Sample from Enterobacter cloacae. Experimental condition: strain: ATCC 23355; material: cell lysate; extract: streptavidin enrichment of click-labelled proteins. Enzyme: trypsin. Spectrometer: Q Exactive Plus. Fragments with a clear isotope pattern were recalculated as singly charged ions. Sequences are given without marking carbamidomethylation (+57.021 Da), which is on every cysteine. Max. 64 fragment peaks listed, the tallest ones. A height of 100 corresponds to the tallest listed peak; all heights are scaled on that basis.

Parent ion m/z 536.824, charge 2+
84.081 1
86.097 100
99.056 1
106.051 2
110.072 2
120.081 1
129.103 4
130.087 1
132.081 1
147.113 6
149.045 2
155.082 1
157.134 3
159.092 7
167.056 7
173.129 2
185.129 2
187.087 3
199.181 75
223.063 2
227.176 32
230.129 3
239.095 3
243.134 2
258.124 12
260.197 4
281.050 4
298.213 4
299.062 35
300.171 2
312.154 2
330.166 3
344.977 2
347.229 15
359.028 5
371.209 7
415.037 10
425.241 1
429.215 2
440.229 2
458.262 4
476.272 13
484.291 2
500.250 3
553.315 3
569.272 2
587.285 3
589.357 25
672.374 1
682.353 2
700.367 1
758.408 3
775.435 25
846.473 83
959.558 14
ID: LLAWLESLK
Confidence in the match: 0.65
Close rivals: LLAWLESIK (confidence 0.35)
The I/L forms fit the peaks equally well.
Neutral mass: 1071.633 Da
Marked peaks, assuming the first: 86.097: imm. L/I, 846.473: y7+, 199.181: a2+, 227.176: b2+, 775.435: y6+, 589.357: y5+, 347.229: y3+, 959.558: y8+, 476.272: y4+, 258.124: internal AW, 159.092: imm. W, 371.209: internal LAW, 147.113: y1+, 298.213: b3+, 129.103: y1-H2O+, 458.262: y4-H2O+, 260.197: y2+, 330.166: internal LES, 230.129: y4-NH3++, 758.408: y6-NH3+, 157.134: internal LA-CO, 500.250: internal AWLE, 300.171: internal WL, 243.134: internal LE, 312.154: internal LES-H2O, 484.291: b4+, 185.129: internal LA, 429.215: internal WLE, 84.081: imm. K-NH3, 130.087: y1-NH3+